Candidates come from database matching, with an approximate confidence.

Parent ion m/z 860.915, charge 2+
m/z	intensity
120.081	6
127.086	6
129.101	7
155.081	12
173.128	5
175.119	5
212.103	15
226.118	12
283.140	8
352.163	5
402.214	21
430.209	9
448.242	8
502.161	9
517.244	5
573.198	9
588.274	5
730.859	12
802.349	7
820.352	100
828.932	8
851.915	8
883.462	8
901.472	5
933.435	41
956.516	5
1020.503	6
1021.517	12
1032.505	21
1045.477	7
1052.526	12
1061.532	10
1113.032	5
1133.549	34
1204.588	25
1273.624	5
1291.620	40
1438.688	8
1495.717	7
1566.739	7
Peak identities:
ion	m/z
y4	448.242
y7 +PC(cam)D	820.352
y8 +L	933.435
y9 +V	1032.505
y10 +T	1133.549
y11 +A	1204.588
y12 +S	1291.620
y13 +F	1438.688
y14 +G	1495.717
y15 +A	1566.739
b2 +GP	155.081
b3 +A	226.118
b4 +G	283.140
b5 +F	430.209
b6 +S	517.244
b7 +A	588.274
b10 +TVL	901.472
y1-H2O	129.101
y7-H2O	802.349
y12-H2O	1273.624
b10-H2O	883.462
a2	127.086
a5	402.214
precursor-H2O^2+	851.915
int(PC(cam)DE)	502.161
int(PC(cam)DEA)	573.198
Imm-F	120.081
Suggested sequence: GPAGFSATVLPC(cam)DEATK 0.99
PTMs: carbamidomethylation on C12
Formula: C74H117N19O26S
Backbone bonds with an ion: 10 of 16
Organism: Toxoplasma gondii
Measured neutral mass: 1719.815 Da

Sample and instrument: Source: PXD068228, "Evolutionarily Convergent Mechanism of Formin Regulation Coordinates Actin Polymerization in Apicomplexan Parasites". Species: Toxoplasma gondii ME49. Recorded for this sample: strain: ME49; extract: in-gel tryptic digest. Digestion of the proteins employed trypsin. Mass spectrometer used: Orbitrap Eclipse.